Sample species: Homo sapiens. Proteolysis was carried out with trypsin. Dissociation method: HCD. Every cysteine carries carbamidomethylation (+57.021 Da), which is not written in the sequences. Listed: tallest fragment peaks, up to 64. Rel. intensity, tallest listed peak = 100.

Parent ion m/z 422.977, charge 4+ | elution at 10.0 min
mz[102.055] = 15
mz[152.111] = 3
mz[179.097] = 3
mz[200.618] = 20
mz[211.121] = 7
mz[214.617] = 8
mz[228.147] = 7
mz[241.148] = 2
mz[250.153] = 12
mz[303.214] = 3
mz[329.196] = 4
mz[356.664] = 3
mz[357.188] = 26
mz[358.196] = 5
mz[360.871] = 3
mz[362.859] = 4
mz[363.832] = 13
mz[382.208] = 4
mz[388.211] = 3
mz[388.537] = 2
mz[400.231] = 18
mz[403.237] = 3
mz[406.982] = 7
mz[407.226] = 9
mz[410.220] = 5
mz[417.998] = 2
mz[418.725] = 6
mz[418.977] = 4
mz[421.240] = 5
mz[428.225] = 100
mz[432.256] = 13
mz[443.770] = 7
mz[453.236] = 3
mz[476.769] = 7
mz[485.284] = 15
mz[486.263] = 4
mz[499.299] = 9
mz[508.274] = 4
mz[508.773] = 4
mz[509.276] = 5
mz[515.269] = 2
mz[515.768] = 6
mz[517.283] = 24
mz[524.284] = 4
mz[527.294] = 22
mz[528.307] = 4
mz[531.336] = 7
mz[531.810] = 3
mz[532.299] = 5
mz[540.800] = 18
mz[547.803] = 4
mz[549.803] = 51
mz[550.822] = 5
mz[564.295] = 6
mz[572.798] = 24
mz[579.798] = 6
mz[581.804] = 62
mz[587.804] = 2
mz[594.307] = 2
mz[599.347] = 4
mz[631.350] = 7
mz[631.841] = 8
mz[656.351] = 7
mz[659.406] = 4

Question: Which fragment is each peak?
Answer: 303.214 [y2], 152.111 [y2^2+], 432.256 [y3], 443.770 [y7^2+], 517.283 [y8^2+], 581.804 [y9^2+], 388.211 [y9^3+], 228.147 [b2], 357.188 [b3], 179.097 [b3^2+], 428.225 [b4], 214.617 [b4^2+], 527.294 [b5], 485.284 [y8-64^2+], 508.274 [y8-18^2+], 508.773 [y8-17^2+], 549.803 [y9-64^2+], 572.798 [y9-18^2+], 211.121 [b2-17], 410.220 [b4-18], 509.276 [b5-18], 329.196 [a3], 400.231 [a4], 499.299 [a5], 418.725 [p-17^4+], 102.055 [Imm-E], 418.977 [p-17^4+ isotope]

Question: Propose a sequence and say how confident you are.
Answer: {"AREAVEM[Oxidation]RAQVERK": 0.99}

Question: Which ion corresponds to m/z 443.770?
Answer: Peak at m/z 443.770, assigned y7^2+: the last 7 residues (RAQVERK), charge 2+.

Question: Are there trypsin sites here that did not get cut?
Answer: Yes, 3: after R2, R8 and R13.

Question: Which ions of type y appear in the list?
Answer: y2, y3, y7, y8 and y9.

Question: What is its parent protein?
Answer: SNW domain-containing protein 1 (SNW1, Q13573), residues 298 to 311.